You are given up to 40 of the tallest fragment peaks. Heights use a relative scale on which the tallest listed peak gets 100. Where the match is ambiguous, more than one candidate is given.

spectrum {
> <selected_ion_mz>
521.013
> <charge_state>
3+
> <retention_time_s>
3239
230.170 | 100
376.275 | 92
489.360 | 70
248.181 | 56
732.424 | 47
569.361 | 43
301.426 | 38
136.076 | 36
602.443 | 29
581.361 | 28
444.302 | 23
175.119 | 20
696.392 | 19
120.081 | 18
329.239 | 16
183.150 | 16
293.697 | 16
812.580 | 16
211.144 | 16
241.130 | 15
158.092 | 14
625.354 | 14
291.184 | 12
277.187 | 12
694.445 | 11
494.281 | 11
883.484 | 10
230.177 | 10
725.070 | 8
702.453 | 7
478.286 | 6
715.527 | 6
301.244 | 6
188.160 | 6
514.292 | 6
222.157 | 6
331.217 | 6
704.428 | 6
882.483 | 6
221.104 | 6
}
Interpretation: (tmt)-VTRYPLIIK(tmt), 0.99
Theoretical neutral mass: 1560.0169 Da
Matched intensity: 58%
From protein: Intersectin-1 (Itsn1, Q9Z0R4)
Position in protein: 1375-1383
Organism: Mus musculus
Observed mass: 1560.017 Da
Stretches of unproven order: T2-R3
Fragment annotation: [(136.076, "Y immonium"), (183.150, "internal-PL-CO"), (211.144, "internal-PL"), (230.170, "tag ion"), (293.697, "b3 2+"), (301.244, "a1"), (329.239, "b1"), (376.275, "y1"), (489.360, "y2"), (569.361, "b3-NH3"), (602.443, "y3"), (715.527, "y4"), (732.424, "b4-NH3"), (812.580, "y5")]

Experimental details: Derived from Mus musculus. Recorded for this sample: run type: fraction series; material: hippocampus; time: 12 months of age; extract: RIPA-insoluble fraction (8 M urea, 2% SDS); tmt mix: wild type and N40K transgenic; fraction: 36. Proteolytic enzyme: trypsin. Measured on Q Exactive HF (HCD).